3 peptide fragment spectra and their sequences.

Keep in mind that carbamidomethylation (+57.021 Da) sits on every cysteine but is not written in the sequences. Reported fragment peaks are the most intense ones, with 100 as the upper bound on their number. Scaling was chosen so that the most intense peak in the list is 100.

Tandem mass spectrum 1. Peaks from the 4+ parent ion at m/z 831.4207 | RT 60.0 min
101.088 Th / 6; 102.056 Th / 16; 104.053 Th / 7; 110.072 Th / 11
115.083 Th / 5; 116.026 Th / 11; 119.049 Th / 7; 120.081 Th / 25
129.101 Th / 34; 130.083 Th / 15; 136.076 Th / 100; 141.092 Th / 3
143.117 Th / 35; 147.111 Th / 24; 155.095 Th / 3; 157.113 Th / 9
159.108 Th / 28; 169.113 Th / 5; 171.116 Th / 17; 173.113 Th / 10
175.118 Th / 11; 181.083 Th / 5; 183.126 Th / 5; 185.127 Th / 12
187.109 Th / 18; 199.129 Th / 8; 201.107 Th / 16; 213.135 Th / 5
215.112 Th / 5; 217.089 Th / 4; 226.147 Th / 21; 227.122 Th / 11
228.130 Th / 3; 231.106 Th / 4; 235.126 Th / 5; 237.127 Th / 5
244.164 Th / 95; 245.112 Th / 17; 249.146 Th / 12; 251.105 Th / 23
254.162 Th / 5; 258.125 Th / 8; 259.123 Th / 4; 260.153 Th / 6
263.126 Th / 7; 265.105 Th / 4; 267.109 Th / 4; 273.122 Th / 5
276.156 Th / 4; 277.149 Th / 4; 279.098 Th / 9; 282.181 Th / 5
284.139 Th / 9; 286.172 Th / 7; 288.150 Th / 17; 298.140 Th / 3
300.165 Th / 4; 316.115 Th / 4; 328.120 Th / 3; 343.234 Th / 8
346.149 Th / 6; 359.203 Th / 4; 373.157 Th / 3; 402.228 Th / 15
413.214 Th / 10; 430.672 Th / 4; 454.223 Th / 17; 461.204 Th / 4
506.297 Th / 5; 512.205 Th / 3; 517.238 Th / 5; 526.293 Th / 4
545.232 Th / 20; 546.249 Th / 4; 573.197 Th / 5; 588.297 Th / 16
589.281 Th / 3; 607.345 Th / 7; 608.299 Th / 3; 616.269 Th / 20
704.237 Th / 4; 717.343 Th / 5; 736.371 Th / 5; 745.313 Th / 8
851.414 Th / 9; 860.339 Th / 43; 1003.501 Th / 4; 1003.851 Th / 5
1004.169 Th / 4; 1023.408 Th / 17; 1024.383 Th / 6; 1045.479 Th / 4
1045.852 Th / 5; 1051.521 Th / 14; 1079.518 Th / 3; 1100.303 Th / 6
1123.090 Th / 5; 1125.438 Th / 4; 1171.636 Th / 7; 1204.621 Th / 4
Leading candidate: AVGSGATFSHYYYMILSRGQIVFMNREPK
Conf.: 90%
Mods: none; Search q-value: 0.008
Fragment assignments: 102.06 immonium E; 104.05 immonium M; 110.07 immonium H; 120.08 immonium F; 129.10 y1-H2O; 136.08 immonium Y; 143.12 a2; 147.11 y1; 171.12 b2; 187.11 y3++; 228.13 b3; 244.16 y2; 273.12 int GSGA; 1003.50 y25+++; 1051.52 y27+++; 1123.09 y18++; 1204.62 y19++

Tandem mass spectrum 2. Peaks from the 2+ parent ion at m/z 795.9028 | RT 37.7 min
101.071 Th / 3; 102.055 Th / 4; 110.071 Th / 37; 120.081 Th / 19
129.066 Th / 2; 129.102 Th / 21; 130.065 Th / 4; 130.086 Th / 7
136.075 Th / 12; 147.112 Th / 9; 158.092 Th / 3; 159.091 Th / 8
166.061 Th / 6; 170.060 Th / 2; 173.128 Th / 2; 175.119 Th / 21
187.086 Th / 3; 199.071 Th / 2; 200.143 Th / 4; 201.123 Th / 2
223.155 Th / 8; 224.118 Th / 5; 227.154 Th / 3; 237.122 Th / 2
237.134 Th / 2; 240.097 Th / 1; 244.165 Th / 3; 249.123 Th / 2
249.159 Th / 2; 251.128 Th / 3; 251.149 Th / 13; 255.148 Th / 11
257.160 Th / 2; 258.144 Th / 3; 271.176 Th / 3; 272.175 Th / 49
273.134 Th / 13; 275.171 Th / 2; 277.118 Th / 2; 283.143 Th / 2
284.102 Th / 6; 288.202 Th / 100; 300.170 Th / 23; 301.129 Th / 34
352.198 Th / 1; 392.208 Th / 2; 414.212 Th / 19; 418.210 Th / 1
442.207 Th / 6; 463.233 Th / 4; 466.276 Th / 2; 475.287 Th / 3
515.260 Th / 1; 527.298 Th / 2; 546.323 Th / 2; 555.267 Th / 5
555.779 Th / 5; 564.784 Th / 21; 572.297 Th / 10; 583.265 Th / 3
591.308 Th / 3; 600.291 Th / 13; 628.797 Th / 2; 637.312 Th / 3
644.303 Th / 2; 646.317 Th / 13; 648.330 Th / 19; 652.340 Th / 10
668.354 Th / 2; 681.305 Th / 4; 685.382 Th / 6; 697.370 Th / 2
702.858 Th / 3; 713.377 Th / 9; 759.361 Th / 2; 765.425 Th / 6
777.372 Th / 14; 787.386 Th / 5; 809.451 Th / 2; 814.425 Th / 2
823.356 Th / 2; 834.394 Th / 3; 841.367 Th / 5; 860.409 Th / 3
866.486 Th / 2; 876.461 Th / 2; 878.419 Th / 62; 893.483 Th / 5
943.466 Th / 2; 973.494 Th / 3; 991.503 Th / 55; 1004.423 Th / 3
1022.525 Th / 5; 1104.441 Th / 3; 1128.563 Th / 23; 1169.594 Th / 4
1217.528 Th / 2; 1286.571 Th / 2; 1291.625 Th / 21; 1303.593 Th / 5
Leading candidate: WIYHLTEGSTDLR
Conf.: 99%
Mods: none; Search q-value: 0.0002
Fragment assignments: 102.06 immonium E; 110.07 immonium H; 136.08 immonium Y; 158.09 y1-NH3; 159.09 immonium W; 175.12 y1; 223.16 int HL-CO; 251.15 int HL; 271.18 y2-NH3; 272.18 a2; 273.13 int YH-CO; 288.20 y2; 300.17 b2; 301.13 int YH; 352.20 int HLT; 414.21 int IYH; 463.23 b3; 515.26 int YHLT; 527.30 int IYHL; 555.78 y10-H2O++; 564.78 y10++; 572.30 a4; 591.31 y5; 600.29 b4; 637.31 y11-H2O++; 646.32 y11++; 648.33 y6; 685.38 a5; 702.86 y12++; 713.38 b5; 759.36 y7-H2O; 777.37 y7; 787.39 p-NH3++; 814.43 b6; 860.41 y8-H2O; 878.42 y8; 943.47 b7; 973.49 y9-H2O; 991.50 y9; 1128.56 y10; 1291.63 y11; 1303.59 b11

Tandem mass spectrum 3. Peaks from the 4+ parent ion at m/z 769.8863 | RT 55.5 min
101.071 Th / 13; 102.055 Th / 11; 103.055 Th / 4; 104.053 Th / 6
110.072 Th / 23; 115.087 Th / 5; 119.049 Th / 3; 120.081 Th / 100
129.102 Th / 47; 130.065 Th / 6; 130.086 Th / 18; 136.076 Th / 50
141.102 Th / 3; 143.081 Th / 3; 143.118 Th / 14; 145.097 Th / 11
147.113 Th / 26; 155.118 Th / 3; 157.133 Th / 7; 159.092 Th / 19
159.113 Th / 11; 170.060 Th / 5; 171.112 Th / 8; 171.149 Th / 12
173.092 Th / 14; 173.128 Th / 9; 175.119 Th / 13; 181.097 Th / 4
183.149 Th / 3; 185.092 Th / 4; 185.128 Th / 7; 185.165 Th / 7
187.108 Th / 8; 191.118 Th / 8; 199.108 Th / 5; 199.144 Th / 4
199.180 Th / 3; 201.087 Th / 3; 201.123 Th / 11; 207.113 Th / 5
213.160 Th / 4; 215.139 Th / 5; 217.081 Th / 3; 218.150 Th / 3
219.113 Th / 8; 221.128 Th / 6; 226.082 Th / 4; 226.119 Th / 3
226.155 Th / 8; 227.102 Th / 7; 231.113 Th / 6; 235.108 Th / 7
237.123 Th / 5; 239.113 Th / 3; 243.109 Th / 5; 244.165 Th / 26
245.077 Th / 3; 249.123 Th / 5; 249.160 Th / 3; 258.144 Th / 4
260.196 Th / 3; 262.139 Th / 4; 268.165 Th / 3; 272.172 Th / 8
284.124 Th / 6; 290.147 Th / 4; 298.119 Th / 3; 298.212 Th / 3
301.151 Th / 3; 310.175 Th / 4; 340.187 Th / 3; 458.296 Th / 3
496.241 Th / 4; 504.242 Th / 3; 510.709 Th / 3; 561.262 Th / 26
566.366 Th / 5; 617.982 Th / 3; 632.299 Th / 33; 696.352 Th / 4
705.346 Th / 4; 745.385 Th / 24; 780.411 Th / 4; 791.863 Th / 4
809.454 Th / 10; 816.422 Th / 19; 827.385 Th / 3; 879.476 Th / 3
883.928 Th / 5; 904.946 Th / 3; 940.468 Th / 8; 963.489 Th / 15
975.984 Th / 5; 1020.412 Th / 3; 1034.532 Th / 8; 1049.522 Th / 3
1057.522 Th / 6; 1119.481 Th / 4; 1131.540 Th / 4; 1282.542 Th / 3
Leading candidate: TAQEGDHGSHVYTKALLAYAFALAGNQDK
Conf.: 99%
Mods: none; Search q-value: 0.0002
Fragment assignments: 101.07 immonium Q; 102.06 immonium E; 110.07 immonium H; 120.08 immonium F; 129.10 y1-H2O; 130.09 y1-NH3; 136.08 immonium Y; 145.10 a2; 147.11 y1; 157.13 int AL-CO; 173.09 b2; 185.13 int AL; 191.12 int AF-CO; 207.11 int AY-CO; 219.11 int AF; 235.11 int AY; 243.11 int NQ; 262.14 y2; 284.12 b3-NH3; 298.21 int ALL; 301.15 b3; 504.24 y4; 510.71 b10++; 561.26 y5; 632.30 y6; 705.35 b20+++; 745.39 y7; 791.86 b15++; 816.42 y8; 904.95 b17++; 940.47 b18++; 963.49 y9; 1020.41 b10; 1034.53 y10; 1057.52 b20++; 1119.48 b11; 1282.54 b12

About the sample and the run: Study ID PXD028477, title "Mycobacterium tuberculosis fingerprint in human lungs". Species listed for the study: Homo sapiens and Mycobacterium tuberculosis H37Rv. Digestion enzyme: trypsin. Instrument | Q Exactive HF-X.